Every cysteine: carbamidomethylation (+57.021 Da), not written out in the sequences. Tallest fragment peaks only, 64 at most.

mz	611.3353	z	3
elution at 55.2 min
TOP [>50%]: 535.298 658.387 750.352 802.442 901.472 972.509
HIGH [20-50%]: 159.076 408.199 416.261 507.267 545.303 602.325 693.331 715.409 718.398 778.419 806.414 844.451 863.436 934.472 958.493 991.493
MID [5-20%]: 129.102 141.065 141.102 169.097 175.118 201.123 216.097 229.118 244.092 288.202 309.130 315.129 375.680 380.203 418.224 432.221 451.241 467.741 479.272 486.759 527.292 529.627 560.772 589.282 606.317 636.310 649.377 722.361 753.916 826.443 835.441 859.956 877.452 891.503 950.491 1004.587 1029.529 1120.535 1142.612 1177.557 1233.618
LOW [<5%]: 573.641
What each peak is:
649.377 → y5
778.419 → y6
891.503 → y7
1004.587 → y8
718.398 → y12(2+)
753.916 → y13(2+)
802.442 → y14(2+)
535.298 → y14(3+)
859.956 → y15(2+)
573.641 → y15(3+)
229.118 → b2
129.102 → y1-H2O
201.123 → a2
Top hit: IDPASESKLIEQAFRK - near certain, 99%
Modifications: none
Molecular formula: C81H134N22O26
Calculated monoisotopic mass: 1830.9840 Da
Explained intensity: 23%
Backbone bonds with an ion: 8 of 15
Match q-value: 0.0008
Species: Homo sapiens
Measured neutral mass: 1830.984 Da
Order not fixed by the main ion series: S5-K8, Q12-K16

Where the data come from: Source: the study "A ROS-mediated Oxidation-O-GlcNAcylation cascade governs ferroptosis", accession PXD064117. This sample is of Homo sapiens origin. Experimental condition: material: immunoprecipitated FOXK2 protein; extract: FOXK2 immunoprecipitation, S-Trap digest. Proteins were cut into peptides with trypsin. Precursors were fragmented using HCD; instrument: Orbitrap Fusion Lumos.